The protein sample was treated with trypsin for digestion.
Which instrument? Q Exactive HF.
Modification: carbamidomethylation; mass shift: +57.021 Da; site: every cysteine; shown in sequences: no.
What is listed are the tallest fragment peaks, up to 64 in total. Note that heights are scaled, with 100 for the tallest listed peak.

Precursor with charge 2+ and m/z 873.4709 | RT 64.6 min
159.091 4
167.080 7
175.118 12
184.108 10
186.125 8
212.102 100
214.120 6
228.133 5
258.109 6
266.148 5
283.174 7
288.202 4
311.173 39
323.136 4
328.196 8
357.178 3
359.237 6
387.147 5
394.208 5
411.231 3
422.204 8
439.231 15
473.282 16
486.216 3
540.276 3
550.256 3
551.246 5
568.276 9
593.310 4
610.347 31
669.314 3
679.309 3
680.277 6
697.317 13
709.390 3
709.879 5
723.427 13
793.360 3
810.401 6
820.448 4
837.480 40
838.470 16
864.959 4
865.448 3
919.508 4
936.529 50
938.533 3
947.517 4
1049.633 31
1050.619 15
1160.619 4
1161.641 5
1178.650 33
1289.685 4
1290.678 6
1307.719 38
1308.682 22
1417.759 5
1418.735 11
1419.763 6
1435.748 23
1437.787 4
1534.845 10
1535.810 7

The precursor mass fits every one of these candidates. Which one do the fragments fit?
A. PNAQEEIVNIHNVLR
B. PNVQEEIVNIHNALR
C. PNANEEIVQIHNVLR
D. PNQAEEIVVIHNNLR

B, i.e. PNVQEEIVNIHNALR. Matched b and y fragment ions: 4 for A, 19 for B, 4 for C and 4 for D.

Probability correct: 99%
Marked peaks: 175.118 [y1] | 184.108 [a2] | 186.125 [internal NV-CO] | 212.102 [b2] | 214.120 [internal NV] | 228.133 [internal VQ] | 258.109 [internal QE] | 283.174 [a3] | 288.202 [y2] | 311.173 [b3] | 357.178 [internal VQE] | 359.237 [y3] | 422.204 [b4-NH3] | 439.231 [b4] | 473.282 [y4] | 540.276 [a5] | 550.256 [b5-H2O] | 551.246 [b5-NH3] | 568.276 [b5] | 593.310 [y5-NH3] | 610.347 [y5] | 679.309 [b6-H2O] | 680.277 [b6-NH3] | 697.317 [b6] | 709.390 [y12-H2O++] | 709.879 [y12-NH3++] | 723.427 [y6] | 793.360 [b7-NH3] | 810.401 [b7] | 820.448 [y7-NH3] | 837.480 [y7] | 864.959 [precursor-NH3++] | 919.508 [y8-NH3] | 936.529 [y8] | 1049.633 [y9] | 1161.641 [y10-NH3] | 1178.650 [y10] | 1289.685 [y11-H2O] | 1290.678 [y11-NH3] | 1307.719 [y11] | 1417.759 [y12-H2O] | 1418.735 [y12-NH3] | 1435.748 [y12] | 1534.845 [y13]